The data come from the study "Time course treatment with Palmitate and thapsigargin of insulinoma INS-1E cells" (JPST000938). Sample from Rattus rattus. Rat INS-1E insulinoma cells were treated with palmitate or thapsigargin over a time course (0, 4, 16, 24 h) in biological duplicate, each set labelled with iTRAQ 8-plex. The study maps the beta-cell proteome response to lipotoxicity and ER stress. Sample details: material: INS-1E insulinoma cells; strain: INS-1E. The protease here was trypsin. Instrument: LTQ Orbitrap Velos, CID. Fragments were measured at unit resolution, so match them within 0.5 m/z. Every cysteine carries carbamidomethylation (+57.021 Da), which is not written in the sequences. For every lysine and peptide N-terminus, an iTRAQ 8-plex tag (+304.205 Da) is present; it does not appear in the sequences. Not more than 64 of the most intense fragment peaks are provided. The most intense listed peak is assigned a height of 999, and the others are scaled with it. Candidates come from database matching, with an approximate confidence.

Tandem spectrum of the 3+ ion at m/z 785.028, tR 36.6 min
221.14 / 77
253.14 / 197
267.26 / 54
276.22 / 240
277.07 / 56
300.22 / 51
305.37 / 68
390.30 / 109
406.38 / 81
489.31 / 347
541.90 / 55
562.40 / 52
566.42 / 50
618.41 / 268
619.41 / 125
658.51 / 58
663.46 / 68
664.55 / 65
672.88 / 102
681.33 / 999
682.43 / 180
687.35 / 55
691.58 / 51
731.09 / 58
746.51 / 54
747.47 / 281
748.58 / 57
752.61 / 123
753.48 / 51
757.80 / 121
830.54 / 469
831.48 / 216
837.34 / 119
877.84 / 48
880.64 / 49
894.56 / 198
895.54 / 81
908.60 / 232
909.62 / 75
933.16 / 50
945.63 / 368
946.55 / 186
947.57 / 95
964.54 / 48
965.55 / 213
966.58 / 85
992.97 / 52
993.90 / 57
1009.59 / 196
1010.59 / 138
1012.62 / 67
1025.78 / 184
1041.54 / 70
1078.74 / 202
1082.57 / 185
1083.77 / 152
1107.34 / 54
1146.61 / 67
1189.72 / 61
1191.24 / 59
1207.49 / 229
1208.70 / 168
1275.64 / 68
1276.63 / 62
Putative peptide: TCDVQGLEHDM[Oxidation]EEVNTR, 99%
PTMs: oxidation on M11 | Elemental formula: C87[13C]7H153N28[15N]O37S2 | Theoretical neutral mass: 2352.0629 Da | Explained intensity: 56% | Bonds covered: 13 of 16 | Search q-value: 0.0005 | Stretches of unproven order: V4-Q5, D10-M11, T16-R17
Labelled peaks:
221.14 / 77 n/a
253.14 / 197 n/a
267.26 / 54 n/a
276.22 / 240 y2
277.07 / 56 n/a
300.22 / 51 n/a
305.37 / 68 n/a
390.30 / 109 y3
406.38 / 81 b1
489.31 / 347 y4
541.90 / 55 n/a
562.40 / 52 n/a
566.42 / 50 b2
618.41 / 268 y5
619.41 / 125 y5 isotope
658.51 / 58 n/a
663.46 / 68 b3-H2O
664.55 / 65 n/a
672.88 / 102 b9++
681.33 / 999 b3
682.43 / 180 b3 isotope
687.35 / 55 n/a
691.58 / 51 n/a
731.09 / 58 n/a
746.51 / 54 n/a
747.47 / 281 y6
748.58 / 57 y6 isotope
752.61 / 123 n/a
753.48 / 51 n/a
757.80 / 121 n/a
830.54 / 469 n/a
831.48 / 216 n/a
837.34 / 119 y14++
877.84 / 48 n/a
880.64 / 49 n/a
894.56 / 198 y7 or y15++
895.54 / 81 n/a
908.60 / 232 b5
909.62 / 75 b5 isotope
933.16 / 50 b13++
945.63 / 368 n/a
946.55 / 186 n/a
947.57 / 95 n/a
964.54 / 48 n/a
965.55 / 213 b6
966.58 / 85 b6 isotope
992.97 / 52 n/a
993.90 / 57 n/a
1009.59 / 196 y8
1010.59 / 138 y8 isotope
1012.62 / 67 n/a
1025.78 / 184 n/a
1041.54 / 70 n/a
1078.74 / 202 b7
1082.57 / 185 n/a
1083.77 / 152 n/a
1107.34 / 54 n/a
1146.61 / 67 y9
1189.72 / 61 b8-H2O
1191.24 / 59 n/a
1207.49 / 229 b8
1208.70 / 168 n/a
1275.64 / 68 y10
1276.63 / 62 y10 isotope